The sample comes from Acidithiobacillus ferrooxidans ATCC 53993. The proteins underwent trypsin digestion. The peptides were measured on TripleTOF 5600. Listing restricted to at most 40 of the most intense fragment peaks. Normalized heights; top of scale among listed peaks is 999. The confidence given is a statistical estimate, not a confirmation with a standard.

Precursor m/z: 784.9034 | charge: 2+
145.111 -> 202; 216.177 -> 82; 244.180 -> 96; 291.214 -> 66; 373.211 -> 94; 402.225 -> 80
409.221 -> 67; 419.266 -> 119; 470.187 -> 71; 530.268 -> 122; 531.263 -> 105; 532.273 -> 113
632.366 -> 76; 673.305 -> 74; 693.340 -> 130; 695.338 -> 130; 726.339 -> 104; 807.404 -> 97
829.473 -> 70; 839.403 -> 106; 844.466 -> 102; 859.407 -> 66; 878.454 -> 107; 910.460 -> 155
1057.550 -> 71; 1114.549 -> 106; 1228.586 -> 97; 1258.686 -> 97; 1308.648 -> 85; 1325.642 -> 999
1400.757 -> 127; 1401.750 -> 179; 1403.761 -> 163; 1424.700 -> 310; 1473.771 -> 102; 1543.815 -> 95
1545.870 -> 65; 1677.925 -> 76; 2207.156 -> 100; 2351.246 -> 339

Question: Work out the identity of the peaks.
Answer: y3 +AYR 409.221, y6 +TSE 726.339, y8 +AI 910.460, y9 +F 1057.550, y10 +G 1114.549, y11 +N 1228.586, y12 +P 1325.642, b1 +(itraq4)-V 244.180

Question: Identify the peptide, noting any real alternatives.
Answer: (itraq4)-VPNGFAITSEAYR
Confidence in the match: 99%

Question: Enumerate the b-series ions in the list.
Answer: b1.

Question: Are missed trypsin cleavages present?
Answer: The peptide contains none.